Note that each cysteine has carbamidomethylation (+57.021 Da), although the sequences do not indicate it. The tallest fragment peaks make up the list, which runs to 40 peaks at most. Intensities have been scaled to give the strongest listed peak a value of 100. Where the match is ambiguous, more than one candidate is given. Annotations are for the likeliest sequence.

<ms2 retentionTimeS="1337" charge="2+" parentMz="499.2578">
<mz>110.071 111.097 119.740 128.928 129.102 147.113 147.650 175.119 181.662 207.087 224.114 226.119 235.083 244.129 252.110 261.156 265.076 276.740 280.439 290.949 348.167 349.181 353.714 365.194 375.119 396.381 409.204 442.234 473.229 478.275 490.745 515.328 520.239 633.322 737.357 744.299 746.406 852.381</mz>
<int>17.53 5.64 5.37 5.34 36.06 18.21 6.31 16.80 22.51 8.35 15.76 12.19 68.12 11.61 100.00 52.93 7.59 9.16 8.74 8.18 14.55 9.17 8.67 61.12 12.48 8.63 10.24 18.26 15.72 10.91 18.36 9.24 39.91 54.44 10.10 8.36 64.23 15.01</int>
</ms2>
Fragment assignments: 110.071 immonium H, 129.102 y1-H2O, 147.113 y1, 224.114 a2, 235.083 b2-NH3, 244.129 y2-NH3, 252.110 b2, 261.156 y2, 348.167 b3-NH3, 365.194 b3, 442.234 y8++, 478.275 b4, 490.745 p-NH3++, 520.239 y5, 633.322 y6, 737.357 b7, 746.406 y7
Ranked matches:
1. NHLISGDNK 0.99
PTMs: none; Theoretical neutral mass: 996.4989 Da; Mass error: +2.2 ppm; Cleavages seen: 6 of 8; Species: Mycobacterium tuberculosis; Order not fixed by the main ion series: S5-D7

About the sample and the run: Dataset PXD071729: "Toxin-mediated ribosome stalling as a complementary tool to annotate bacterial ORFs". Organism(s): Mycobacterium tuberculosis H37Rv. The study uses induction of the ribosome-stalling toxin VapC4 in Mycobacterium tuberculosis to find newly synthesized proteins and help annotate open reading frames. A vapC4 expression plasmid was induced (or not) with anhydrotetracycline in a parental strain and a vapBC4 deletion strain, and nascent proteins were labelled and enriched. Protein cleavage by trypsin. Spectra were acquired on Orbitrap Eclipse.